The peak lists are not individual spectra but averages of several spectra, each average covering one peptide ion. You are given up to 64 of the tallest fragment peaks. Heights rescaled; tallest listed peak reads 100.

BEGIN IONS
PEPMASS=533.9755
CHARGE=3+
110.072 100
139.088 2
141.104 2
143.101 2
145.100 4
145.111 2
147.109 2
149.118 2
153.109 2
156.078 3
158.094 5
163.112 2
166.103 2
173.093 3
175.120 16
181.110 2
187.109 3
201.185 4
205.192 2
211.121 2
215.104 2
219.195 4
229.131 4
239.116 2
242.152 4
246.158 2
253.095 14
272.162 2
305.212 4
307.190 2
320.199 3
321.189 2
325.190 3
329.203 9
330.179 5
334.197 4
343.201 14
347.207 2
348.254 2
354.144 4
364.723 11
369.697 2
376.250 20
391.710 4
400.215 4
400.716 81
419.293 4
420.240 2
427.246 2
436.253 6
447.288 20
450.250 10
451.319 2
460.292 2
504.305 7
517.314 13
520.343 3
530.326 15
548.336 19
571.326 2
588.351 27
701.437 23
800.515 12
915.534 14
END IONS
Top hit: (+304.21)-AATHDVLAGLTAR
Match confidence: confident
Cleavages seen: 12 of 12
Residues the ladder does not order: none
Labelled peaks: 175.120 (y1) | 246.158 (y2) | 347.207 (y3) | 460.292 (y4) | 517.314 (y5) | 588.351 (y6) | 701.437 (y7) | 800.515 (y8) | 915.534 (y9) | 376.250 (b1) | 447.288 (b2) | 548.336 (b3) | 343.201 (b4 2+) | 400.716 (b5 2+) | 450.250 (b6 2+) | 158.094 (y1-NH3) | 229.131 (y2-NH3) | 330.179 (y3-NH3) | 571.326 (y6-NH3) | 530.326 (b3-H2O) | 334.197 (b4-H2O 2+) | 391.710 (b5-H2O 2+) | 348.254 (a1) | 419.293 (a2) | 520.343 (a3) | 145.100 (internal AT-CO) | 173.093 (internal AT) | 187.109 (internal DV-CO) | 211.121 (internal TH-CO) | 215.104 (internal DV) | 239.116 (internal TH) | 242.152 (internal LAG) | 253.095 (internal HD) | 272.162 (internal GLT) | 354.144 (internal THD) | 110.072 (immonium H) | 305.212 (whole tag)

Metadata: Species: Escherichia coli. Acquired with HCD fragmentation.